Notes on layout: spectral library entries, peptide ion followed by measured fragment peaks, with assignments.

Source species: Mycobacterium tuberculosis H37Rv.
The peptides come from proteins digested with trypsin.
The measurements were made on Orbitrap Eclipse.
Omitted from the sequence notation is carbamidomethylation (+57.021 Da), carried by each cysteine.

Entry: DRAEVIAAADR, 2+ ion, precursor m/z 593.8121
115.0869|5.4
129.1015|7.9
147.1119|5.1
149.0449|11.3
158.0913|8.9 <y1-NH3>
175.1185|48.6 <y1>
181.6604|16.6
188.5615|6.0
221.0839|15.6
243.1426|5.4
255.1079|14.2 <b2-NH3>
272.1334|12.9 <b2>
281.0523|8.7
282.0509|8.7
285.0099|34.8
286.0092|21.5
293.7126|5.3
296.1823|11.6
300.0628|6.7
326.1459|6.4 <b3-NH3>
355.0705|70.1
356.0710|96.5
369.1817|6.5
401.9847|9.3
416.0355|8.6
488.7861|7.5
503.2566|15.6 <y5>
536.2994|100.0 <y10++>
565.2896|5.8
575.3057|9.3
584.8000|9.4 <prec-H2O++>
585.2985|19.0 <prec-NH3++>
616.3422|11.6 <y6>
715.4047|15.5 <y7>
755.4059|9.3 <b7>
826.4403|12.4 <b8>
844.4480|8.9 <y8>
897.4803|18.9 <b9>
915.4846|20.7 <y9>
1012.5064|29.1 <b10>
P(correct): 99%

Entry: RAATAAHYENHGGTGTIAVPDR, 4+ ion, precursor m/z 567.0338
110.0711|56.3 <imm. H>
129.1021|16.0
136.0757|16.8 <imm. Y>
175.1191|54.3 <y1>
181.6546|31.4
340.1865|14.7 <b7++>
363.1712|14.8
363.6702|16.6
370.1752|18.7 <y3-NH3>
387.1999|77.6 <y3>
425.8578|18.0
427.2086|15.8 <b12+++>
471.2701|16.1 <b5>
473.8881|15.3
479.8871|14.2 <b14+++>
486.2675|27.5 <y4>
492.9006|17.1
493.2285|20.7
517.9177|15.7
526.5803|44.2
535.3068|15.1
542.3061|30.7 <b6>
543.2587|19.8 <b10++>
549.3307|17.3
554.9421|15.4
557.3059|100.0 <y5>
558.2922|39.9
597.7969|18.5
612.2966|15.7
637.7944|15.6
640.2999|22.7 <b12++>
670.3940|21.6 <y6>
732.3231|19.4
775.8674|16.5
776.3659|20.9
780.3563|15.5
780.8541|18.5
789.3649|53.4 <b16-H2O++>
798.8732|17.5
906.4008|32.4
P(correct): 99%